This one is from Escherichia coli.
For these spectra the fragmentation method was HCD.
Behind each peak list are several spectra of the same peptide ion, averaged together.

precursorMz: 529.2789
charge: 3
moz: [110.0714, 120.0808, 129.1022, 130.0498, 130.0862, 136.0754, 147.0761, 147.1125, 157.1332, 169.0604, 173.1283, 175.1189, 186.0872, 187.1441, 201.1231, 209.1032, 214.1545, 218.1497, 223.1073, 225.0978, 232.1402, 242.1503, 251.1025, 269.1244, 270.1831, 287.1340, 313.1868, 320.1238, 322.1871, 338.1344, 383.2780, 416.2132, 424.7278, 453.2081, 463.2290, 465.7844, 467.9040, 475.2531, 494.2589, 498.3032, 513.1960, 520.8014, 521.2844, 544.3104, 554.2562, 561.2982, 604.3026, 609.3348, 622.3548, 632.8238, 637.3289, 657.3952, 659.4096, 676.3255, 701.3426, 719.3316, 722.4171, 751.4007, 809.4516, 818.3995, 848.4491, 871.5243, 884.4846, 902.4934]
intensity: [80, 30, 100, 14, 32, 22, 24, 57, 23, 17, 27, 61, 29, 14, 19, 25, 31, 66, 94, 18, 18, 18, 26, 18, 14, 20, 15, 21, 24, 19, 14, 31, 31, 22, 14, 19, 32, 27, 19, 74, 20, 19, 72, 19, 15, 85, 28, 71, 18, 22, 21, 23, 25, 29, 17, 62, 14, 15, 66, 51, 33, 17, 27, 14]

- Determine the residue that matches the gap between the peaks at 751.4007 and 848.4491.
  The two peaks differ by 97.0484; this matches proline (P), residue mass 97.0528.

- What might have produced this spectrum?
  IAHSIDTPEKFEAK
Probability: 99%

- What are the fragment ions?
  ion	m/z
y1-H2O+	129.1022
imm. H	110.0714
a6+	609.3348
y2+	218.1497
y1+	147.1125
y7+	848.4491
y1-NH3+	130.0862
y12+++	467.9040
y7++	424.7278
y7-NH3++	416.2132
imm. F	120.0808
b12-NH3++	676.3255
y8++	475.2531
b3+	322.1871
a2+	157.1332
y11++	632.8238
HSID internal	453.2081
b6+	637.3289
y4+	494.2589
y2-NH3+	201.1231
y5+	622.3548
y6+	751.4007